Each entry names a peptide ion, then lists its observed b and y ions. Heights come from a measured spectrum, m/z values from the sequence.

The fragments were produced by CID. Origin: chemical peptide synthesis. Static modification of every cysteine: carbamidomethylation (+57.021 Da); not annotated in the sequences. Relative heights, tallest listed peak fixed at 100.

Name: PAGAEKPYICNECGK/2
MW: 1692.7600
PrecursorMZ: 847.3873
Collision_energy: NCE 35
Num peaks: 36
297.156 6 b4
326.177 1 b7(2+)
364.165 6 y3
426.198 19 b5
464.250 1 b9(2+)
493.208 2 y4
522.218 1 y8(2+)
544.266 1 b10(2+)
554.293 21 b6
570.744 1 y9(2+)
601.287 1 b11(2+)
607.250 5 y5
634.792 1 y10(2+)
651.346 2 b7
699.313 1 y11(2+)
734.832 2 y12(2+)
745.824 1 b13(2+)
763.342 17 y13(2+)
767.281 17 y6
774.334 2 b14(2+)
798.861 9 y14(2+)
814.409 5 b8
880.365 7 y7
927.493 13 b9
1043.428 4 y8
1087.524 5 b10
1140.481 100 y9
1201.567 3 b11
1268.576 15 y10
1330.610 7 b12
1397.619 4 y11
1468.656 1 y12
1490.640 2 b13
1525.677 1 y13
1547.662 1 b14
1596.714 1 y14

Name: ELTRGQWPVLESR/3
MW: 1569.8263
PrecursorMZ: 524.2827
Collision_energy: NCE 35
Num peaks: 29
175.119 1 y1
196.100 1 y3(2+)
243.134 2 b2
252.642 3 y4(2+)
262.151 8 y2
279.156 1 b5(2+)
302.177 1 y5(2+)
343.185 1 b6(2+)
350.703 100 y6(2+)
391.194 11 y3
436.225 12 b7(2+)
443.743 29 y7(2+)
484.751 9 b8(2+)
500.283 4 b4
504.278 31 y4
534.285 4 b9(2+)
536.283 2 y9(2+)
557.304 1 b5
590.827 6 b10(2+)
603.346 17 y5
614.333 2 y10(2+)
655.349 6 b11(2+)
664.857 9 y11(2+)
685.363 3 b6
700.399 80 y6
721.399 1 y12(2+)
871.442 8 b7
886.478 5 y7
1067.563 1 b9

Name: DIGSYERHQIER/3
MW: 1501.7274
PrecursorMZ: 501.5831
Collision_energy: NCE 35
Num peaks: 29
175.119 1 y1
209.126 1 y3(2+)
229.118 3 b2
273.156 1 y4(2+)
286.140 1 b3
304.162 1 y2
341.685 1 y5(2+)
373.172 1 b4
411.193 1 b7(2+)
417.246 1 y3
419.736 3 y6(2+)
479.723 1 b8(2+)
484.257 3 y7(2+)
536.235 1 b5
543.752 1 b9(2+)
545.304 1 y4
565.789 4 y8(2+)
600.294 1 b10(2+)
609.305 6 y9(2+)
637.815 100 y10(2+)
664.815 1 b11(2+)
665.278 1 b6
682.363 1 y5
694.357 1 y11(2+)
821.379 1 b7
958.438 1 b8
967.507 1 y7
1199.580 1 b10
1217.602 1 y9

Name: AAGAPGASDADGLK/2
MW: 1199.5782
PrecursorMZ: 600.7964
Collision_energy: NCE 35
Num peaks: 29
200.103 7 b3
260.197 1 y2
271.140 20 b4
317.218 1 y3
353.174 1 y7(2+)
368.193 1 b5
417.204 1 y9(2+)
425.214 1 b6
432.245 1 y4
465.730 66 y10(2+)
496.251 3 b7
501.249 4 y11(2+)
503.282 1 y5
529.759 6 y12(2+)
565.278 2 y13(2+)
583.283 3 b8
618.309 1 y6
698.310 1 b9
705.341 5 y7
769.348 1 b10
776.378 2 y8
833.400 4 y9
884.374 1 b11
930.453 100 y10
941.396 1 b12
1001.490 1 y11
1054.480 1 b13
1058.511 2 y12
1129.548 1 y13

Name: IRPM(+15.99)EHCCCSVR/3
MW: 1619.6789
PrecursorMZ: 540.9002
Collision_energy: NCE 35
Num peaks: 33
175.119 11 y1
181.113 1 y3(2+)
184.126 1 b3(2+)
257.644 1 b4(2+)
261.129 1 y4(2+)
270.192 23 b2
274.187 4 y2
322.165 2 b5(2+)
341.144 4 y5(2+)
361.219 15 y3
367.245 5 b3
390.695 54 b6(2+)
421.159 79 y6(2+)
470.710 41 b7(2+)
489.689 36 y7(2+)
514.281 55 b4
521.250 51 y4
550.725 7 b8(2+)
554.210 2 y8(2+)
627.728 3 y9(2+)
630.741 8 b9(2+)
643.323 32 b5
674.257 14 b10(2+)
676.254 99 y10(2+)
681.281 80 y5
723.791 12 b11(2+)
754.305 2 y11(2+)
780.382 45 b6
841.311 100 y6
940.413 2 b7
978.370 5 y7
1100.443 1 b8
1107.413 2 y8

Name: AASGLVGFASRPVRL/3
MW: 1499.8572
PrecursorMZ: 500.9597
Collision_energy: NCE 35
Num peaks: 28
143.081 1 b2
194.139 1 y3(2+)
230.114 1 b3
242.666 1 y4(2+)
287.135 1 b4
288.203 1 y2
320.716 2 y5(2+)
364.232 2 y6(2+)
387.271 1 y3
400.219 10 b5
473.285 10 y8(2+)
484.324 17 y4
501.796 3 y9(2+)
551.330 43 y10(2+)
556.309 2 b7
607.872 6 y11(2+)
636.383 14 y12(2+)
640.425 1 y5
679.899 100 y13(2+)
685.389 3 b14(2+)
703.377 1 b8
715.417 2 y14(2+)
727.457 1 y6
774.414 1 b9
798.494 1 y7
861.446 1 b10
945.563 1 y8
1017.548 1 b11

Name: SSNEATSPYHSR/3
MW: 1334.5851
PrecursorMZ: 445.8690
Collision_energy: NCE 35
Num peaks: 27
175.071 9 b2
175.119 9 y1
200.109 1 y3(2+)
262.151 1 y2
281.640 1 y4(2+)
289.114 1 b3
330.167 13 y5(2+)
373.683 13 y6(2+)
399.210 2 y3
418.157 10 b4
424.206 24 y7(2+)
459.725 28 y8(2+)
489.194 3 b5
524.246 28 y9(2+)
537.728 1 b10(2+)
562.273 1 y4
581.244 100 b11(2+)
581.268 100 y10(2+)
590.242 2 b6
624.784 9 y11(2+)
659.326 4 y5
677.274 1 b7
746.358 2 y6
774.326 1 b8
847.406 1 y7
918.443 1 y8
1047.485 1 y9